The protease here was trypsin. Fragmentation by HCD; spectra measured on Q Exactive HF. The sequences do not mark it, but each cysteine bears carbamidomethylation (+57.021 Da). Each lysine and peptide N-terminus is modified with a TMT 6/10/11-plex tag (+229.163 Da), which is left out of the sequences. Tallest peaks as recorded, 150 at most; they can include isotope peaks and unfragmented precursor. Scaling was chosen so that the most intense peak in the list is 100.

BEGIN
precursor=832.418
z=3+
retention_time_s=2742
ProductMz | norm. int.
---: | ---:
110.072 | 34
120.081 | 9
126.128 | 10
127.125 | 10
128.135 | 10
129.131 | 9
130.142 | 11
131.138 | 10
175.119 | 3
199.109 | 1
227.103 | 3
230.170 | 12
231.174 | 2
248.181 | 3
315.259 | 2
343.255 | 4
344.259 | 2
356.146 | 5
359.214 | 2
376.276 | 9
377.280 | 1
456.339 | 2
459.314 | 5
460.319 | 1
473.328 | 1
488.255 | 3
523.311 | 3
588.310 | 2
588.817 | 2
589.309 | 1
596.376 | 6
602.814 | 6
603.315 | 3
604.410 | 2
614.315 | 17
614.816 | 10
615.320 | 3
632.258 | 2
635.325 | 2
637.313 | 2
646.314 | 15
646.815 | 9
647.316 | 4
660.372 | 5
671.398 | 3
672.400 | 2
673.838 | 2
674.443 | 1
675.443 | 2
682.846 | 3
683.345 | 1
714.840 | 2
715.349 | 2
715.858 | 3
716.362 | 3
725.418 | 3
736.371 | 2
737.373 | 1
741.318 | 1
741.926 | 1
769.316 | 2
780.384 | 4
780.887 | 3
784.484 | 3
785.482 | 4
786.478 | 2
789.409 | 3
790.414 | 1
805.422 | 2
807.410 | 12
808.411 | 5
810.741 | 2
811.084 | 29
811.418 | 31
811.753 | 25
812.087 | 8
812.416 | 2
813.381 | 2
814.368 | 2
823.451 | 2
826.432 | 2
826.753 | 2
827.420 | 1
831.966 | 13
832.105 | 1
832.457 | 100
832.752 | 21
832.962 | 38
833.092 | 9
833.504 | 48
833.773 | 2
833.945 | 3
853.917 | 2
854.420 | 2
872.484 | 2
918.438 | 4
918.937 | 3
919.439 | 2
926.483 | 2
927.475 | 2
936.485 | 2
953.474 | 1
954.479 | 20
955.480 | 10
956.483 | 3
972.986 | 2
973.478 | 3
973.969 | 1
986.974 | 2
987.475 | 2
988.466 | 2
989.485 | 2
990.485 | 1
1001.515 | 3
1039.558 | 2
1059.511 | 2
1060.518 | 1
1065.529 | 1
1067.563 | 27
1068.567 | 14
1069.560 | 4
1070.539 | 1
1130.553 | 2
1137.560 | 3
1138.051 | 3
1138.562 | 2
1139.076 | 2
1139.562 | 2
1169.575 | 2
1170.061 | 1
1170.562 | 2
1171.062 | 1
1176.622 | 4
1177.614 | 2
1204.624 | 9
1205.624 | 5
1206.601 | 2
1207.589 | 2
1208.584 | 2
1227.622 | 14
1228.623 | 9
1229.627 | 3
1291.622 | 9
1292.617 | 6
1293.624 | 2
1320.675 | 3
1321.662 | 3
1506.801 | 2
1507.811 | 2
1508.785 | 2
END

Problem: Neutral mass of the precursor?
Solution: 2494.232 Da, from (m/z − 1.00728) × 3.

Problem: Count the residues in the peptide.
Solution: A total of 16 residues.

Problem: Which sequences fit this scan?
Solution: EEFTAFLHPEEFEHM[Oxidation]K
Posterior probability: 99%

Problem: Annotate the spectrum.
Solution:
immonium H: 110.072
immonium F: 120.081
reporter ion: 126.128
reporter ion: 127.125
reporter ion: 128.135
reporter ion: 129.131
reporter ion: 130.142
reporter ion: 131.138
int(PE-CO): 199.109
int(PE): 227.103
whole tag: 230.170
whole tag 13C: 231.174
int(PEE): 356.146
b1: 359.214
y1: 376.276
y1 13C: 377.280
y2-CH4SO: 459.314
y2-CH4SO 13C: 460.319
b2: 488.255
y2: 523.311
y3-CH4SO: 596.376
b8 2+: 602.814
b8 2+ 13C: 603.315
y8-CH4SO 2+: 614.315
y8-CH4SO 2+ 13C: 614.816
y8-CH4SO 2+ 13C2: 615.320
int(PEEFE): 632.258
b3: 635.325
y8-H2O 2+: 637.313
y8 2+: 646.314
y8 2+ 13C: 646.815
y8 2+ 13C2: 647.316
y3: 660.372
y9-CH4SO 2+: 682.846
y9-CH4SO 2+ 13C: 683.345
y9 2+: 714.840
b10 2+: 715.858
b10 2+ 13C: 716.362
y4-CH4SO: 725.418
b4: 736.371
b4 13C: 737.373
int(PEEFEH): 769.316
b11 2+: 780.384
b11 2+ 13C: 780.887
y4: 789.409
y4 13C: 790.414
b5: 807.410
b5 13C: 808.411
p-CH4SO 3+: 811.084
p-CH4SO 3+ 13C: 811.418
p-CH4SO 3+ 13C2: 811.753
p-CH4SO 3+ 13C3: 812.087
b12 2+: 853.917
b12 2+ 13C: 854.420
y5-CH4SO: 872.484
b13 2+: 918.438
b13 2+ 13C: 918.937
b13 2+ 13C2: 919.439
a6: 926.483
y5: 936.485
b6: 954.479
b6 13C: 955.480
b6 13C2: 956.483
b14 2+: 986.974
b14 2+ 13C: 987.475
y6: 1065.529
b7: 1067.563
b7 13C: 1068.567
a8: 1176.622
b8: 1204.624
b8 13C: 1205.624
y8-CH4SO: 1227.622
y8-CH4SO 13C: 1228.623
y8-CH4SO 13C2: 1229.627
y8: 1291.622
y8 13C: 1292.617
y8 13C2: 1293.624

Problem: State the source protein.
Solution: Reticulocalbin-1 (Rcn1, D3ZUB0), residues 183 to 198.

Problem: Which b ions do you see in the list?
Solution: b1, b2, b3, b4, b5, b6, b7, b8, b10, b11, b12, b13 and b14.